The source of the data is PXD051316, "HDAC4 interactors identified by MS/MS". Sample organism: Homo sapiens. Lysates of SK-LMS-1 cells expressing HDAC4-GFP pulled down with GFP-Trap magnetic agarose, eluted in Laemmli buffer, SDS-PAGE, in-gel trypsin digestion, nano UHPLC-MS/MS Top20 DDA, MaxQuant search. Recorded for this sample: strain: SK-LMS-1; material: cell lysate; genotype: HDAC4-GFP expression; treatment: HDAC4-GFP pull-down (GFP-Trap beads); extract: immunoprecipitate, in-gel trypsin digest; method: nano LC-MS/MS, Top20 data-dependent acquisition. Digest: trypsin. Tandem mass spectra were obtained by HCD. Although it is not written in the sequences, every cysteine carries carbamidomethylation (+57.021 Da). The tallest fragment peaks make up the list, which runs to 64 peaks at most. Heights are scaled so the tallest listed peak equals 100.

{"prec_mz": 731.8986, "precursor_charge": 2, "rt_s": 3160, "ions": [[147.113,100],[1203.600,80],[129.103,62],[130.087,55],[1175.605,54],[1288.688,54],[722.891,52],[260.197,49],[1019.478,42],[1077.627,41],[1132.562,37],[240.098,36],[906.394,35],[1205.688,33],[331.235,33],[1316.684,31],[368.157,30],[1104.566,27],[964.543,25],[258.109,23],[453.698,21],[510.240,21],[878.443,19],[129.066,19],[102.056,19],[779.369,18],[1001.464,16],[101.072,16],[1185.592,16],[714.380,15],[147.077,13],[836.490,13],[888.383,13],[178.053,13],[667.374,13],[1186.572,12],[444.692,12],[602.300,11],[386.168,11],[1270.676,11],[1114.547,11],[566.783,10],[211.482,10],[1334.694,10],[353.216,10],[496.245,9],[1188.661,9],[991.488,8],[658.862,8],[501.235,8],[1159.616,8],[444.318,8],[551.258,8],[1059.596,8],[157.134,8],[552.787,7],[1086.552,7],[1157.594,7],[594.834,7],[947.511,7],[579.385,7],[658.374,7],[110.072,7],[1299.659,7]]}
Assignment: EQQLQQELLALK with a sodium ion in place of a proton (+21.982 Da) (unlocalised)
Reliability: 90%
Precursor neutral mass: 1461.783 Da
Peak assignments: y1 = 147.113, b10 = 1203.600, y1-H2O = 129.103, y1-NH3 = 130.087, a10 = 1175.605, a11 = 1288.688, parent-H2O++ = 722.891, y2 = 260.197, b8 = 1019.478, y9 = 1077.627, b9 = 1132.562, b2-H2O = 240.098, b7 = 906.394, y10 = 1205.688, y3 = 331.235, b11 = 1316.684, b3-H2O = 368.157, a9 = 1104.566, y8 = 964.543, b2 = 258.109, a1 = 102.056, b8-H2O = 1001.464, Q immonium = 101.072, b10-H2O = 1185.592, y7 = 836.490, b7-H2O = 888.383, y11++ = 667.374, b10-NH3 = 1186.572, b3 = 386.168, b9-H2O = 1114.547, y10-NH3 = 1188.661, a8 = 991.488, y11-NH3++ = 658.862, y4 = 444.318, y10-NH3++ = 594.834, y8-NH3 = 947.511, y11-H2O++ = 658.374, b11-NH3 = 1299.659